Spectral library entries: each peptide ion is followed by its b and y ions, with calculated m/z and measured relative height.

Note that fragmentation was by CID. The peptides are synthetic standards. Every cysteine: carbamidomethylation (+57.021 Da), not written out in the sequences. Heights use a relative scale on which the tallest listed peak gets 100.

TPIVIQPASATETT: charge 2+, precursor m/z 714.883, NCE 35
777.362 [100.0](y8) 652.403 [96.7](b6) 905.421 [68.6](y9) 524.344 [61.0](b5)
1208.652 [50.4](b12) 978.562 [31.1](b10) 820.493 [29.9](b8) 907.525 [24.2](b9)
609.273 [17.6](y6) 411.260 [16.1](b4) 1079.609 [14.5](b11) 522.241 [12.6](y5)
1018.505 [8.9](y10) 451.203 [8.9](y4) 1117.573 [8.1](y11) 221.113 [7.3](y2)
312.192 [6.5](b3) 350.156 [2.8](y3) 749.456 [1.6](b7) 1309.700 [1.6](b13)
680.310 [1.5](y7) 199.108 [0.1](b2) 1230.658 [0.1](y12)

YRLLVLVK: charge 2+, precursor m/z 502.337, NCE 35
857.561 [100.0](b7) 758.492 [98.1](b6) 645.408 [34.7](b5) 246.181 [16.2](y2)
359.265 [9.7](y3) 684.502 [9.5](y6) 147.113 [7.4](y1) 546.340 [6.9](b4)
379.750 [6.8](b6++) 458.334 [5.1](y4) 320.172 [4.2](b2) 571.418 [1.9](y5)
420.805 [1.5](y7++) 840.603 [1.4](y7) 429.284 [1.3](b7++) 323.208 [1.3](b5++)
433.256 [1.2](b3) 286.213 [0.3](y5++)

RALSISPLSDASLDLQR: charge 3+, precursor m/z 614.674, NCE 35
556.309 [100.0](b11++) 531.289 [96.8](y4) 731.405 [81.7](y6) 644.373 [54.0](y5)
599.825 [45.4](b12++) 628.378 [41.9](b6) 520.790 [37.9](b10++) 834.452 [37.7](b16++)
770.422 [26.2](b15++) 713.880 [24.6](b14++) 541.346 [21.3](b5) 303.178 [21.2](y2)
838.515 [21.2](b8) 416.262 [20.1](y3) 802.442 [18.4](y7) 419.761 [18.0](b8++)
656.367 [14.7](b13++) 463.277 [14.2](b9++) 917.469 [14.0](y8) 1004.501 [13.0](y9)
502.754 [12.6](y9++) 363.219 [11.4](b7++) 925.547 [6.0](b9) 1040.573 [4.3](b10)
341.230 [3.9](b3) 459.238 [3.4](y8++) 175.119 [3.4](y1) 428.262 [3.4](b4)
707.880 [3.4](y13++) 651.338 [3.1](y12++) 366.206 [2.9](y6++) 314.692 [2.8](b6++)
751.396 [2.5](y14++) 1111.611 [2.3](b11) 1198.643 [2.2](b12) 725.430 [2.1](b7)
322.690 [1.9](y5++) 401.725 [1.6](y7++) 843.457 [1.1](y16++) 559.296 [0.9](y10++)
1117.585 [0.9](y10) 266.148 [0.4](y4++)

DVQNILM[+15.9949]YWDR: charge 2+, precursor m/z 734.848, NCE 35
899.408 [100.0](y6) 570.288 [51.3](b5) 627.800 [46.1](y9++) 786.324 [35.6](y5)
639.289 [35.1](y4) 1126.535 [23.5](y8) 830.408 [21.0](b7) 1179.550 [19.7](b9)
683.372 [19.7](b6) 476.225 [17.6](y3) 993.471 [14.5](b8) 290.146 [12.4](y2)
457.204 [10.6](b4) 1012.492 [8.8](y7) 343.161 [5.1](b3) 1294.577 [5.0](b10)
1254.594 [2.7](y9) 677.335 [1.9](y10++) 215.103 [0.9](b2) 393.666 [0.1](y5++)
563.771 [0.1](y8++) 450.208 [0.1](y6++)

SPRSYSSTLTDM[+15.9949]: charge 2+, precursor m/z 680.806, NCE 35
979.484 [100.0](b9) 1080.532 [50.0](b10) 382.128 [48.7](y3) 281.080 [33.0](y2)
866.400 [31.3](b8) 1195.559 [30.9](b11) 591.289 [21.2](b5) 765.353 [20.9](b7)
495.212 [20.1](y4) 598.283 [17.9](b11++) 596.260 [14.0](y5) 770.324 [10.2](y7)
383.180 [6.7](b7++) 540.770 [4.8](b10++) 341.193 [4.2](b3) 490.246 [4.2](b9++)
1020.419 [3.7](y9) 637.290 [2.6](y11++) 428.225 [2.4](b4) 933.387 [1.9](y8)
1176.520 [0.8](y10) 433.704 [0.7](b8++) 683.292 [0.1](y6) 678.321 [0.1](b6)

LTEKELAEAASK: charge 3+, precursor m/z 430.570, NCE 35
538.285 [100.0](y10++) 588.809 [69.9](y11++) 505.262 [45.4](y5) 376.219 [32.7](y4)
215.139 [25.4](b2) 576.299 [21.8](y6) 344.182 [20.2](b3) 393.224 [18.5](b7++)
457.745 [16.7](b8++) 305.182 [13.0](y3) 357.705 [10.1](b6++) 714.403 [9.9](b6)
785.440 [9.4](b7) 473.764 [8.2](y9++) 288.653 [6.8](y6++) 234.145 [6.3](y2)
493.264 [6.1](b9++) 601.319 [5.9](b5) 345.195 [4.6](y7++) 689.383 [3.7](y7)
818.425 [3.6](y8) 572.298 [3.3](b11++) 253.134 [2.7](y5++) 472.277 [2.6](b4)
188.613 [2.4](y4++) 147.113 [1.8](y1) 528.782 [1.6](b10++) 914.483 [1.6](b8)
301.163 [1.2](b5++) 153.095 [0.6](y3++) 946.520 [0.2](y9) 985.520 [0.1](b9)
236.642 [0.1](b4++) 1075.563 [0.1](y10) 1056.557 [0.1](b10)

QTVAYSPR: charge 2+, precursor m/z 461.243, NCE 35
359.204 [100.0](y3) 522.267 [33.1](y4) 593.304 [24.6](y5) 692.373 [14.2](y6)
272.172 [9.8](y2) 230.114 [6.3](b2) 346.690 [3.8](y6++) 400.219 [3.1](b4)
329.182 [3.1](b3) 563.282 [1.2](b5) 175.119 [0.5](y1) 297.156 [0.5](y5++)
650.314 [0.4](b6) 793.420 [0.4](y7) 261.637 [0.3](y4++) 747.367 [0.1](b7)

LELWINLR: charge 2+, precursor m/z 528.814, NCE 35
515.330 [100.0](y4) 814.493 [66.1](y6) 243.134 [38.3](b2) 701.409 [37.7](y5)
542.297 [33.0](b4) 356.218 [23.0](b3) 402.246 [16.7](y3) 407.750 [10.8](y6++)
472.272 [9.0](y7++) 655.381 [5.7](b5) 288.203 [5.5](y2) 175.119 [3.9](y1)
882.508 [3.7](b7) 943.536 [3.4](y7) 258.169 [3.0](y4++) 769.424 [2.6](b6)
351.208 [1.2](y5++)

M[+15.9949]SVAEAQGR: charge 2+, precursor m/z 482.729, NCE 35
631.316 [100.0](y6) 334.143 [45.6](b3) 560.279 [35.8](y5) 235.075 [31.0](b2)
730.384 [30.4](y7) 431.236 [29.4](y4) 405.180 [19.0](b4) 360.199 [15.3](y3)
409.212 [12.9](y8++) 232.140 [12.7](y2) 817.416 [11.5](y8) 733.319 [10.6](b7)
316.162 [9.7](y6++) 175.119 [8.9](y1) 605.260 [8.0](b6) 534.223 [7.0](b5)
790.340 [6.0](b8) 216.122 [4.8](y4++) 280.643 [1.1](y5++)